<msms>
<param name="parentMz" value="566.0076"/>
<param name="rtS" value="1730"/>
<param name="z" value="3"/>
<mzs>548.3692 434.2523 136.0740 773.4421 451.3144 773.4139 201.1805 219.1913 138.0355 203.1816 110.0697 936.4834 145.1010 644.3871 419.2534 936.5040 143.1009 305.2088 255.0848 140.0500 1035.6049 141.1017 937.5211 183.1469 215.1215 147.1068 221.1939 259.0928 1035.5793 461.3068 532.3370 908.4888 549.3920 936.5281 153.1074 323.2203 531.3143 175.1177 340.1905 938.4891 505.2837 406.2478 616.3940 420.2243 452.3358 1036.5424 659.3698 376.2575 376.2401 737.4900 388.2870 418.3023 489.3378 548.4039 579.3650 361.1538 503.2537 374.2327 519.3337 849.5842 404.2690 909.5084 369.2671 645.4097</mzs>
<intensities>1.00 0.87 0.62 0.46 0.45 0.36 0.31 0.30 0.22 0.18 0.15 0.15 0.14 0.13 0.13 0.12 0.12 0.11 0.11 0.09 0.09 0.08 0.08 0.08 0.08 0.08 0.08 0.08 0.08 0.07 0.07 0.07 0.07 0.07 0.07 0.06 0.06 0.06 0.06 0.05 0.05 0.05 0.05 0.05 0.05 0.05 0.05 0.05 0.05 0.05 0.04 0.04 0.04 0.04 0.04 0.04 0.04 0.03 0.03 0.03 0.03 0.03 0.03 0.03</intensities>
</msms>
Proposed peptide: [iTRAQ8plex]-EPIEYVIPK[iTRAQ8plex]
Probability: 0.99
Elemental formula: C66[13C]14H130N16[15N]2O21
Precursor mass error: -3.5 ppm
Share of listed intensity explained: 47%
Backbone bonds with an ion: 8 of 8
Residues the ladder does not order: none
Interpreted peaks:
y1 451.3144
y2 548.3692
b1 434.2523
b2 531.3143
b3 644.3871
b4 773.4421
b5 936.5040
b6 1035.5793
y6-NH3 1035.6049
a3 616.3940
internal-PIEY 503.2537
Imm-Y 136.0740

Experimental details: This one is from Arachis hypogaea. Cleaved with trypsin. The spectra were recorded on TripleTOF 5600.